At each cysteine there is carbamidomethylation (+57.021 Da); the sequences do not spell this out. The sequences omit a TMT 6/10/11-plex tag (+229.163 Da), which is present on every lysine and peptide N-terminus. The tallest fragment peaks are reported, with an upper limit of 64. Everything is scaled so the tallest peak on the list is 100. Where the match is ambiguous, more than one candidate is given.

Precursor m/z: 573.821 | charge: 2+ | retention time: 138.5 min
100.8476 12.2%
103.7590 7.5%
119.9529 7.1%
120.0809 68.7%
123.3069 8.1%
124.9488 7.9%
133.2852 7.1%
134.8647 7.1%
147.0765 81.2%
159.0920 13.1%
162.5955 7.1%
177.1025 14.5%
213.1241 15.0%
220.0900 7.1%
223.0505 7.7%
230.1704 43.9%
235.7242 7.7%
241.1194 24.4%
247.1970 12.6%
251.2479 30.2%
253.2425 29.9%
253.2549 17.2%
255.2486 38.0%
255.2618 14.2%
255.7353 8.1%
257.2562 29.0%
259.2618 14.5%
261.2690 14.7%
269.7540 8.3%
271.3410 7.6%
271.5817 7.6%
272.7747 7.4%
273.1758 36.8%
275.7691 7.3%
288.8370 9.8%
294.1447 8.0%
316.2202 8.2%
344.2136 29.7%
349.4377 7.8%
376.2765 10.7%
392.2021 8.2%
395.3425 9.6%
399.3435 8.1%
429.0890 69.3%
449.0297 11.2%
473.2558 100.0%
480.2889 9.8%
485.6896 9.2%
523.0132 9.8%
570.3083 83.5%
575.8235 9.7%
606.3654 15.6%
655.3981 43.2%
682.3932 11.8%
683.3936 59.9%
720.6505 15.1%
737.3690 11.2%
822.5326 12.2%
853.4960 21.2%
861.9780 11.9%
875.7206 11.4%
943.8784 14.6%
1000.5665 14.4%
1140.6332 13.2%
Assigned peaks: 147.0765 (y1 +Q), 294.1447 (y2 +F), 344.2136 (b1 +N), 473.2558 (b2 +E), 570.3083 (b3 +P), 683.3936 (b4 +I), 853.4960 (b6 +LG), 1000.5665 (b7 +F), 316.2202 (a1), 655.3981 (a4), 120.0809 (imm(F)), 230.1704 (cleaved tag)
Shortlist: {"NEPILGFQ": "firm"}
PTMs: only the fixed ones
Monoisotopic mass: 1145.6284 Da
Matched intensity: 44%
Bond coverage: 6 of 7
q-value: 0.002
Precursor neutral mass: 1145.627 Da

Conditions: Derived from Cyprinodon variegatus. Recorded for this sample: run type: fraction series; material: liver; sex: male; TMT mix: 5 ethinyl estradiol 100 ng/L pools and 5 solvent control (DMSO) pools; time: 7 days exposure. enzyme=trypsin. Run on LTQ Orbitrap Elite.